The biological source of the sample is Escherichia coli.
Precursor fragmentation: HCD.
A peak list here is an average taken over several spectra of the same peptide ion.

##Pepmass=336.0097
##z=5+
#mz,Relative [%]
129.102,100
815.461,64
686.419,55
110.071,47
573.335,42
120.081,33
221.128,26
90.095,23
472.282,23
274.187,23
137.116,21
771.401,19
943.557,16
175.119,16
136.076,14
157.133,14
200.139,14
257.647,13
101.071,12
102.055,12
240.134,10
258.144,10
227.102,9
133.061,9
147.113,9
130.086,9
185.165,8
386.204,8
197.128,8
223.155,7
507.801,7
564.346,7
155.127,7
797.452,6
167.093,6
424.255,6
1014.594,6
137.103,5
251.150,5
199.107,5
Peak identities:
815.46: y7
686.42: y6
573.34: y5
472.28: y8(2+)
274.19: y2
943.56: y8
175.12: y1
102.06: immonium E
386.20: y3-NH3
507.80: y9(2+)
564.35: y10(2+)
797.45: y7-H2O
1014.59: y9
First choice: DAIIK[+8.0142]LAKELGIEVR (99%)
Modifications: a heavy SILAC label on K5; Monoisotopic mass: 1675.0124 Da; Species: Escherichia coli; Residues whose order the peaks leave open: D1-K5, G11-E13